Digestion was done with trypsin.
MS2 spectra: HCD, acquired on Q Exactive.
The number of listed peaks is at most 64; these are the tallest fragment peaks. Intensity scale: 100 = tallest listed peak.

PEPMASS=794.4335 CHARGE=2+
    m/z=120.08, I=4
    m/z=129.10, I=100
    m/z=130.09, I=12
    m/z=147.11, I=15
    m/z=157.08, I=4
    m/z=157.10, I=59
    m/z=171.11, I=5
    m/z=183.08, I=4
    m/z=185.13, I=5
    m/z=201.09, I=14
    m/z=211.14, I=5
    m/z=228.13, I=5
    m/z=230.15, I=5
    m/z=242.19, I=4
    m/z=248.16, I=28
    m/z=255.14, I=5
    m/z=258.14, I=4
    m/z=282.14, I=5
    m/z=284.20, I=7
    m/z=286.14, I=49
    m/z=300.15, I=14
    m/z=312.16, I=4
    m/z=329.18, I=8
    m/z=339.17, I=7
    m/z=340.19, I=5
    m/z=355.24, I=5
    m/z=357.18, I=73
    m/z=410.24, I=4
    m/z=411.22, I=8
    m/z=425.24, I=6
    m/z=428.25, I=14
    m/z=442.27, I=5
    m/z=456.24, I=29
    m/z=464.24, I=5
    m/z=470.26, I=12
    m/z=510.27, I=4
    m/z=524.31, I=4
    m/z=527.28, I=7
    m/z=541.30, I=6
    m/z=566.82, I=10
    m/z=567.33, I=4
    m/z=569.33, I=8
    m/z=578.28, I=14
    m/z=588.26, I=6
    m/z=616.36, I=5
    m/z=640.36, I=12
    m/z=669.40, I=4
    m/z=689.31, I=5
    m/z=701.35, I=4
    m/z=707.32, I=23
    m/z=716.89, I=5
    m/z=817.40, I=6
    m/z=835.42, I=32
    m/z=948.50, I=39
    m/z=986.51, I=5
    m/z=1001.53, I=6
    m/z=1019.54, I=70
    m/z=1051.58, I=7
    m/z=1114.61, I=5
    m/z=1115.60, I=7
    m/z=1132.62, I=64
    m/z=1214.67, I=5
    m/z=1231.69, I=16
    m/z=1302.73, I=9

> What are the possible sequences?
  GVEAVLAIKENSETK (prob. 99%)

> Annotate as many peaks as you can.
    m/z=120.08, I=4 n/a
    m/z=129.10, I=100 a2
    m/z=130.09, I=12 y1-NH3
    m/z=147.11, I=15 y1
    m/z=157.08, I=4 n/a
    m/z=157.10, I=59 b2
    m/z=171.11, I=5 int AV
    m/z=183.08, I=4 int EA-H2O
    m/z=185.13, I=5 int LA
    m/z=201.09, I=14 int EA
    m/z=211.14, I=5 n/a
    m/z=228.13, I=5 n/a
    m/z=230.15, I=5 y2-H2O
    m/z=242.19, I=4 int IK
    m/z=248.16, I=28 y2
    m/z=255.14, I=5 n/a
    m/z=258.14, I=4 a3
    m/z=282.14, I=5 int VEA-H2O
    m/z=284.20, I=7 int AVL
    m/z=286.14, I=49 b3
    m/z=300.15, I=14 int VEA
    m/z=312.16, I=4 n/a
    m/z=329.18, I=8 a4
    m/z=339.17, I=7 b4-H2O
    m/z=340.19, I=5 n/a
    m/z=355.24, I=5 int AVLA
    m/z=357.18, I=73 b4
    m/z=410.24, I=4 n/a
    m/z=411.22, I=8 n/a
    m/z=425.24, I=6 n/a
    m/z=428.25, I=14 a5
    m/z=442.27, I=5 int AIKE
    m/z=456.24, I=29 b5
    m/z=464.24, I=5 y4
    m/z=470.26, I=12 n/a
    m/z=510.27, I=4 y9++
    m/z=524.31, I=4 n/a
    m/z=527.28, I=7 n/a
    m/z=541.30, I=6 n/a
    m/z=566.82, I=10 y10++
    m/z=567.33, I=4 n/a
    m/z=569.33, I=8 b6
    m/z=578.28, I=14 y5
    m/z=588.26, I=6 n/a
    m/z=616.36, I=5 n/a
    m/z=640.36, I=12 b7
    m/z=669.40, I=4 n/a
    m/z=689.31, I=5 y6-H2O
    m/z=701.35, I=4 n/a
    m/z=707.32, I=23 y6
    m/z=716.89, I=5 n/a
    m/z=817.40, I=6 y7-H2O
    m/z=835.42, I=32 y7
    m/z=948.50, I=39 y8
    m/z=986.51, I=5 n/a
    m/z=1001.53, I=6 y9-H2O
    m/z=1019.54, I=70 y9
    m/z=1051.58, I=7 n/a
    m/z=1114.61, I=5 y10-H2O
    m/z=1115.60, I=7 y10-NH3
    m/z=1132.62, I=64 y10
    m/z=1214.67, I=5 y11-NH3
    m/z=1231.69, I=16 y11
    m/z=1302.73, I=9 y12

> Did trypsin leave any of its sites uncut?
n = 1; after K9.

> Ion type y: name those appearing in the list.
y1, y2, y4, y5, y6, y7, y8, y9, y10, y11 and y12.

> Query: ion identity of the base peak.
The m/z 129.10 peak is a2, meaning the first 2 residues (GV), charge 1+, minus CO.